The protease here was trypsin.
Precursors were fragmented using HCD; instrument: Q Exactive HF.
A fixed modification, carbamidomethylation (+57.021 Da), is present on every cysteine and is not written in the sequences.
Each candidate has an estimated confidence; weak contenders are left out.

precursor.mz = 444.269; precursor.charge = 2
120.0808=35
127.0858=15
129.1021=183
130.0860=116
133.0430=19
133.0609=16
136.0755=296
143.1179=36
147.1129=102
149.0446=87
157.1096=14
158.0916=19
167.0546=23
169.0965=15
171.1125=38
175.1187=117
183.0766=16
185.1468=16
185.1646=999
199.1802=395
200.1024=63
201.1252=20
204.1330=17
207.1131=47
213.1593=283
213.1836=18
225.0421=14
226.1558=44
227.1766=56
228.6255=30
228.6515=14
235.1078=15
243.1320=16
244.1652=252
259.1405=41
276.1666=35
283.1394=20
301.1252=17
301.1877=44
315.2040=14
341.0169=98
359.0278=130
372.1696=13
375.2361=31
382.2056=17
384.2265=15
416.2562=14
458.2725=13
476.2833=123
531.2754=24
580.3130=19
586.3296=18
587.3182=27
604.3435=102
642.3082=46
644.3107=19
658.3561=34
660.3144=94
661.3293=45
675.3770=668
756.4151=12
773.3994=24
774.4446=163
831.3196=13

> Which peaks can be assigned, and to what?
175.12	y1
276.17	y2
375.24	y3
476.28	y4
604.34	y5
675.38	y6
774.44	y7
213.16	b2
157.11	y1-H2O
158.09	y1-NH3
259.14	y2-NH3
458.27	y4-H2O
586.33	y5-H2O
587.32	y5-NH3
658.36	y6-NH3
185.16	a2
143.12	int(VA-CO)
171.11	int(VA)
200.10	int(AQ)
201.13	int(TV)

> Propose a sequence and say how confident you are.
IVAQTVTR [99%]

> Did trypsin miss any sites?
No, none.